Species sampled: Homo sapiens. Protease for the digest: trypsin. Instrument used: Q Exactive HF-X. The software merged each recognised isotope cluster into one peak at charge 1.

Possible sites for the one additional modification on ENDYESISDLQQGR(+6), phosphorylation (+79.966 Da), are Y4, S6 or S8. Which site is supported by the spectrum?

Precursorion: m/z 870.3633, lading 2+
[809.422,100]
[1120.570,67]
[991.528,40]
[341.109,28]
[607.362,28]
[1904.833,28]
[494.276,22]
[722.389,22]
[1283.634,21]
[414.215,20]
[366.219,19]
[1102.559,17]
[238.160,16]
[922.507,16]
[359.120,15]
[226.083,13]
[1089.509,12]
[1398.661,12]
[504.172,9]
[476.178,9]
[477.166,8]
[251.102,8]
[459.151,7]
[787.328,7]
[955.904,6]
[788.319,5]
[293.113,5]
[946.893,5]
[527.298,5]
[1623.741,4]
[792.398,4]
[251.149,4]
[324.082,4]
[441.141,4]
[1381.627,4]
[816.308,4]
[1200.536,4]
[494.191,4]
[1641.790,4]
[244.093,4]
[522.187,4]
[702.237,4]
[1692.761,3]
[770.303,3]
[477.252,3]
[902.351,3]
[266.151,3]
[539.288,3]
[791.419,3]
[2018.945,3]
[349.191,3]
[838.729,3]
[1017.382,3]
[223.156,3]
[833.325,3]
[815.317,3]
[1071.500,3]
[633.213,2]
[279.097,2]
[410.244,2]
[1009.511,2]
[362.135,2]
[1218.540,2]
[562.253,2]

S6 is the modified position, so the peptide reads ENDYES(ph)ISDLQQGR(+6). A modification at S6 accounts for b(4) at 522.187, y(9) at 1089.509 and y(10) at 1218.540, whereas one at Y4 does not. Fits S6, not S8: y(7) at 809.422 and y(8) at 922.507.

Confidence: 0.99
Matched peaks:
ion	m/z
b(2)-H2O	226.083
y(2)	238.160
b(2)	244.093
internal-DY-CO	251.102
internal-DY	279.097
internal-YE	293.113
b(3)-H2O	341.109
y(3)-NH3	349.191
b(3)	359.120
y(3)	366.219
y(4)-NH3	477.252
a(4)	494.191
y(4)	494.276
b(4)-H2O	504.172
b(4)	522.187
y(5)	607.362
b(5)-H2O	633.213
y(6)	722.389
y(7)-H2O	791.419
y(7)-NH3	792.398
y(7)	809.422
b(7)-H3PO4	833.325
y(8)	922.507
y(9)-H3PO4	991.528
y(9)-H2O	1071.500
y(9)	1089.509
y(10)-H3PO4	1120.570
y(10)-H2O	1200.536
y(10)	1218.540
y(11)-H3PO4	1283.634
y(12)-H3PO4	1398.661